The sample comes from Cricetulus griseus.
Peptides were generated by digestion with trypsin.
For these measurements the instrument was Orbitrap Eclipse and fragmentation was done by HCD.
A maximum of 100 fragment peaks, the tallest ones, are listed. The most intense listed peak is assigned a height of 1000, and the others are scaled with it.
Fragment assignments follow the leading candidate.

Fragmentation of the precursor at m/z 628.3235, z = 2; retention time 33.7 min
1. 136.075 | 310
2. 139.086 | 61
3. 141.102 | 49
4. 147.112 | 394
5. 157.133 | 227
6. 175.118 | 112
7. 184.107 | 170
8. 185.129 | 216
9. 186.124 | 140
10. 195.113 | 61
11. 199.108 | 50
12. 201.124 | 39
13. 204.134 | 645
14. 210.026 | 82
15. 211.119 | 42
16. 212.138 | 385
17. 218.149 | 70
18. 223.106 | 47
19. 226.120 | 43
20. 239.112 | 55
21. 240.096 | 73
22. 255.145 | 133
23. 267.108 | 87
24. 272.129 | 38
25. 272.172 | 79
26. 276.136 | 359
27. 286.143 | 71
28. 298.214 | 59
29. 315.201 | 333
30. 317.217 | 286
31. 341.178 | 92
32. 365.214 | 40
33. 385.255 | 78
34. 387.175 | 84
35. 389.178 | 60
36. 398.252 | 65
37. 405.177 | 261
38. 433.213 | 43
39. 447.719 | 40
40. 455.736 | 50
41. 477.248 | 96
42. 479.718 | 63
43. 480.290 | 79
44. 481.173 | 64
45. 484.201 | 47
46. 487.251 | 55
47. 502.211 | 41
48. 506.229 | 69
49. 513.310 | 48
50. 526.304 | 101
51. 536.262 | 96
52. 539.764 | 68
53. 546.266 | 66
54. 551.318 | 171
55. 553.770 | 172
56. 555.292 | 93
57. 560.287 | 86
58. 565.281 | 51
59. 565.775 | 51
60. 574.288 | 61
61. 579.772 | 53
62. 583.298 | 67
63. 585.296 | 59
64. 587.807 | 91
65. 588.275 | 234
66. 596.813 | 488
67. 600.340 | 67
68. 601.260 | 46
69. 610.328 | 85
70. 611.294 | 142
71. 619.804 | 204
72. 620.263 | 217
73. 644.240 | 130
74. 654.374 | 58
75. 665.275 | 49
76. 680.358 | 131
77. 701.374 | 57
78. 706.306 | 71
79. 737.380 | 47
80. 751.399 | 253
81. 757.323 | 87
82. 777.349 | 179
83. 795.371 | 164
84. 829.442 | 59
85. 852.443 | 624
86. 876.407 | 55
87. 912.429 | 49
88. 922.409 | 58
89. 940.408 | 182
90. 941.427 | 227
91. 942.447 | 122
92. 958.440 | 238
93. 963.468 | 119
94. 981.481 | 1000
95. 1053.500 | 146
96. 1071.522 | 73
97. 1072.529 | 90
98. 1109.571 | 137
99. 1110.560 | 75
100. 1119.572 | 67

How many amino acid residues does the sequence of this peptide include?
Its length is 12 residues.

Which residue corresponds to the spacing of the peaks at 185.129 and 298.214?
They sit 113.085 apart, and that matches leucine or isoleucine (L/I) (residue mass 113.084).

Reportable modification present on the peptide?
No, none.

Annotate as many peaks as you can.
y1+ +K: 147.112
y2+ +A: 218.149
y3+ +P: 315.201
y5+ +GD: 487.251
y8+ +GNH: 795.371
y9+ +Y: 958.440
y9++: 479.718
y10+ +I: 1071.522
y10++: 536.262
b2+ +AL: 185.129
b3+ +I: 298.214
y2-NH3+: 201.124
y8-H2O+: 777.349
y10-H2O+: 1053.500
b7-H2O+: 751.399
b11-H2O++: 546.266
a2+: 157.133
prec-NH3++: 619.804
imm Y: 136.075
y10+ isotope: 1072.529

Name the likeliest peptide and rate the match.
{"ALIYGNHGDPAK": "confident"}

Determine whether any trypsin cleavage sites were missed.
There are none.